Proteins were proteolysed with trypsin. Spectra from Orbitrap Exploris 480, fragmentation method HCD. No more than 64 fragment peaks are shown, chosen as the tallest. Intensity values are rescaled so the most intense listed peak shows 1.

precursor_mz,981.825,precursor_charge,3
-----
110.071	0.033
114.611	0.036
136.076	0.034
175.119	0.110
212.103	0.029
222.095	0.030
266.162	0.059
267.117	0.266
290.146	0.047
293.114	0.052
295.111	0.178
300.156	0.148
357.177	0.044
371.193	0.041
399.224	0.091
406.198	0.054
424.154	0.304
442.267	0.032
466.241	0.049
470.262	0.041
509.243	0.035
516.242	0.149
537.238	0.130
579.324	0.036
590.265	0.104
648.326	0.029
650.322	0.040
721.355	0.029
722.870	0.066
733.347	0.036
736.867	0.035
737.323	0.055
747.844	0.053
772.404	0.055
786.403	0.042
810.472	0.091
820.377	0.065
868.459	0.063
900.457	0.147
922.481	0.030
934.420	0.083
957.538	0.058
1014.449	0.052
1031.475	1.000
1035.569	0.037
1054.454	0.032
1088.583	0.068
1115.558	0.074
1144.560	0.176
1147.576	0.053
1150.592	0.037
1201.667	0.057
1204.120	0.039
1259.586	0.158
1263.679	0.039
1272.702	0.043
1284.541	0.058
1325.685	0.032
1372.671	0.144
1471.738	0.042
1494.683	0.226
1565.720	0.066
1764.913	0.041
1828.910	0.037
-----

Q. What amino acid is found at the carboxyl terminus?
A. Arginine, written R.

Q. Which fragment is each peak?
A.
| m/z | ion |
|---|---|
| 175.119 | y1 |
| 290.146 | y2 |
| 733.347 | y6 |
| 820.377 | y7 |
| 934.420 | y8 |
| 1031.475 | y9 |
| 516.242 | y9++ |
| 1144.560 | y10 |
| 1259.586 | y11 |
| 1372.671 | y12 |
| 1471.738 | y13 |
| 1828.910 | y16 |
| 1147.576 | y20++ |
| 1204.120 | y21++ |
| 295.111 | b2 |
| 424.154 | b3 |
| 537.238 | b4 |
| 650.322 | b5 |
| 721.355 | b6 |
| 1115.558 | b9 |
| 736.867 | b12++ |
| 786.403 | b13++ |
| 900.457 | b15++ |
| 1014.449 | y9-NH3 |
| 1764.913 | y16-CH4SO |
| 267.117 | a2 |
| 509.243 | a4 |
| 212.103 | int. PN |
| 266.162 | int. HK |
| 293.114 | int. YE |
| 357.177 | int. NLE |
| 406.198 | int. YEL |
| 466.241 | int. AEHK |
| 110.071 | imm(H) |
| 136.076 | imm(Y) |

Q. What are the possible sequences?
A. {"MYELLAEHKPM(+15.99)IVLDIPNSSNLEDR": "confident"}

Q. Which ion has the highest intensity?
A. mz=1031.475; ion=y9; description=the last 9 residues (PNSSNLEDR), charge 1+

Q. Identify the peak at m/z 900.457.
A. You are looking at b15++ at m/z 900.457, which corresponds to the first 15 residues (MYELLAEHKPMIVLD), charge 2+.

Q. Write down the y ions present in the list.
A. y1, y2, y6, y7, y8, y9, y10, y11, y12, y13, y16, y20 and y21.

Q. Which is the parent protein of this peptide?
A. 2-hydroxyacyl-CoA dehydratase (GQ588_12615, A0A857DJ96), residues 109 to 133.